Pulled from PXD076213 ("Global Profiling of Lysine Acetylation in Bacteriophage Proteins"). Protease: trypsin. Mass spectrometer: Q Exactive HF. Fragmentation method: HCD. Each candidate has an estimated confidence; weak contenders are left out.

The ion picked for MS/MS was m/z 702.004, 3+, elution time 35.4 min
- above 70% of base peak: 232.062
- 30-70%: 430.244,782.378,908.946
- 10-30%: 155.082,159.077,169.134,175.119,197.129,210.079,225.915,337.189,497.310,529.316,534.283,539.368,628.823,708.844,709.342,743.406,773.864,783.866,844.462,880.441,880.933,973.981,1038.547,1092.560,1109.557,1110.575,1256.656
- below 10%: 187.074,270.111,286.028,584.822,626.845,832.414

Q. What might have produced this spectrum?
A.
- GTEGPVFC(cam)FAGHTDVVPTGR - 0.99

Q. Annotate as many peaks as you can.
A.
155.082 int. GP
159.077 b2
169.134 int. PV-28
175.119 y1
187.074 int. EG
197.129 int. PV
270.111 b3-18
430.244 y4
529.316 y5
628.823 y12^2
708.844 y13^2
709.342 y13^2 iso1
743.406 y7
773.864 y14-17^2
782.378 y14^2
844.462 y8
880.441 y16^2
908.946 y17^2
1038.547 y10
1092.560 y11-17
1109.557 y11
1256.656 y12

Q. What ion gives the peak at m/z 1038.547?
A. The peak at m/z 1038.547 is assigned to y10, which represents the last 10 residues (GHTDVVPTGR), charge 1+.

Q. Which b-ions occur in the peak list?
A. b2.

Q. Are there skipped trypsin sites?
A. It has none.